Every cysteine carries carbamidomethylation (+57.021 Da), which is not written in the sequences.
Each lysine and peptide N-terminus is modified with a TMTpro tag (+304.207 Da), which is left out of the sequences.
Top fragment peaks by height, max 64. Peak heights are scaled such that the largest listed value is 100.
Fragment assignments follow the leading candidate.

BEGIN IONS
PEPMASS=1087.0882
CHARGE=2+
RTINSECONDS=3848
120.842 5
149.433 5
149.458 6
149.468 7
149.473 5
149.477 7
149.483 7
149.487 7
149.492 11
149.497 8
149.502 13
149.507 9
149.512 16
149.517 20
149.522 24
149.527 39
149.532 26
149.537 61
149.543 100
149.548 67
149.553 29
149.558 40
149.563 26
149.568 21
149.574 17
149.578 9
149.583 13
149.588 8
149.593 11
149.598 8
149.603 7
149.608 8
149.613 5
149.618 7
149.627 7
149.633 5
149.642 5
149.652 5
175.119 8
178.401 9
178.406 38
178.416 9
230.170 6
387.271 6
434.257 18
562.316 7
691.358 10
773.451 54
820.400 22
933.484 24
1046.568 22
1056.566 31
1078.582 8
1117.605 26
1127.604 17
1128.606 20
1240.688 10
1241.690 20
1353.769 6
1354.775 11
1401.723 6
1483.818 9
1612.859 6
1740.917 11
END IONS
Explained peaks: 175.119 = y1 | 387.271 = y3 | 434.257 = b1 | 562.316 = b2 | 691.358 = b3 | 773.451 = y7 | 820.400 = b4 | 933.484 = b5 | 1046.568 = b6 | 1056.566 = y10 | 1078.582 = precursor-NH3++ | 1117.605 = b7 | 1127.604 = y11 | 1128.606 = y11 isotope | 1240.688 = y12 | 1353.769 = y13
Likeliest peptide: EQEELLAPADGTVELVR (prob. 0.99)
Modifications: only the fixed ones; Molecular formula: C88[13C]7H158N22[15N]2O33; Matched intensity: 27%; Measured neutral mass: 2172.162 Da; Order not fixed by the main ion series: P8-D10, G11-E14, L15-V16

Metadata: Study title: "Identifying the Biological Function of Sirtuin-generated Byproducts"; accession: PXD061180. Sample: Homo sapiens. Sample conditions: strain: HCT116; material: cell lysate; extract: soluble fraction after 48-58 °C heat gradient; multiplexed treatments: water control, O-acetyl-ADP-ribose, ADP-ribose, nicotinamide, NAD, AMP (1 mM each). The peptides result from digestion with trypsin. Setup: Orbitrap Fusion Lumos, HCD.